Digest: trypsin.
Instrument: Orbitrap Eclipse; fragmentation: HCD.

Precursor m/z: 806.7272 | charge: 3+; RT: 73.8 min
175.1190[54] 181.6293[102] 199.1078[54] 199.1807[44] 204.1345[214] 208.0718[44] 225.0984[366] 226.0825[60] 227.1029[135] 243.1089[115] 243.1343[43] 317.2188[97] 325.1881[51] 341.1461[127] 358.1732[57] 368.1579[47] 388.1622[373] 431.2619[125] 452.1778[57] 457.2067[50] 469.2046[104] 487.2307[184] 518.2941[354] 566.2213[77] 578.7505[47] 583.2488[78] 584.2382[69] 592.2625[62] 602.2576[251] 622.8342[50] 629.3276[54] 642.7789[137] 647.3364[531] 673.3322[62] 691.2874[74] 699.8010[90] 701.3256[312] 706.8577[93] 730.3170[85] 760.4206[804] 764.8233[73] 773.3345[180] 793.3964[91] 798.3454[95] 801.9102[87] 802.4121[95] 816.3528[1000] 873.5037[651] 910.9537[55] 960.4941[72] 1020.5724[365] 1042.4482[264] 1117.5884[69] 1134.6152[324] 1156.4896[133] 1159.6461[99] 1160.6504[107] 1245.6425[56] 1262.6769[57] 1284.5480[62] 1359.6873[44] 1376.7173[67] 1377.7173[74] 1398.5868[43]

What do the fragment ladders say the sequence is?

For precursor m/z 806.7272 and charge 3+: neutral mass 2417.160 Da.

y ladder as read from the C-terminus, with water plus a proton (19.018) as the base:
y2 204.1345: +185.1167 = maybe G + K; order not shown
y3 317.2188: +113.0843 = L/I
y4 431.2619: +114.0431 = N
y5 518.2941: +87.0322 = S
y6 647.3364: +129.0423 = E
y7 760.4206: +113.0842 = L/I
y8 873.5037: +113.0831 = L/I
y9 1020.5724: +147.0687 = F
y10 1134.6152: +114.0428 = N
y11 1262.6769: +128.0617 = Q
y12 1376.7173: +114.0404 = N
How far from the last y ion to MH+? 1041.45 = unidentified residues

b series read N-terminus first; origin at a proton (1.007):
b2 225.0984: +224.0911 = maybe H + S; order not shown
b3 388.1622: +163.0638 = Y
b4 487.2307: +99.0685 = V
b5 602.2576: +115.0269 = D
b6 701.3256: +99.0680 = V
b7 816.3528: +115.0272 = D
b9 1042.4482: +226.0954 = maybe E + P; order not shown
b10 1156.4896: +114.0414 = N
b11 1284.5480: +128.0584 = Q
b12 1398.5868: +114.0388 = N

So far the sequence reads (224.0911 Da)YVDVD(226.0954 Da)NQNFLLESNL(185.1167 Da), with masses in place of the unread parts. L is written for L/I.

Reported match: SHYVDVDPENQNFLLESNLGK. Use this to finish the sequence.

224.0911: SH, 224.091 by calculation
226.0954: PE, 226.095 by calculation
185.1167: GK, 185.116 by calculation
The whole peptide comes to 2417.150 Da, against 2417.160 measured.

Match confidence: 99%
Fragment matches: 199.1078 -> int PE-CO, 204.1345 -> y2, 225.0984 -> b2, 227.1029 -> int PE, 243.1089 -> int NQ, 243.1343 -> int LE, 317.2188 -> y3, 341.1461 -> int PEN, 388.1622 -> b3, 431.2619 -> y4, 457.2067 -> b8 2+, 469.2046 -> int PENQ, 487.2307 -> b4, 518.2941 -> y5, 578.7505 -> b10 2+, 583.2488 -> int PENQN, 602.2576 -> b5, 622.8342 -> y11-H2O 2+, 629.3276 -> y6-H2O, 642.7789 -> b11 2+, 647.3364 -> y6, 673.3322 -> a6, 691.2874 -> b12-NH3 2+, 699.8010 -> b12 2+, 701.3256 -> b6, 730.3170 -> int PENQNF, 760.4206 -> y7, 764.8233 -> b13-NH3 2+, 773.3345 -> b13 2+, 793.3964 -> y14-NH3 2+, 798.3454 -> b7-H2O, 801.9102 -> y14 2+, 802.4121 -> y14 2+ iso1, 816.3528 -> b7, 873.5037 -> y8, 1020.5724 -> y9, 1042.4482 -> b9, 1117.5884 -> y10-NH3, 1134.6152 -> y10, 1156.4896 -> b10, 1245.6425 -> y11-NH3, 1262.6769 -> y11, 1284.5480 -> b11, 1359.6873 -> y12-NH3, 1376.7173 -> y12, 1377.7173 -> y12 iso1, 1398.5868 -> b12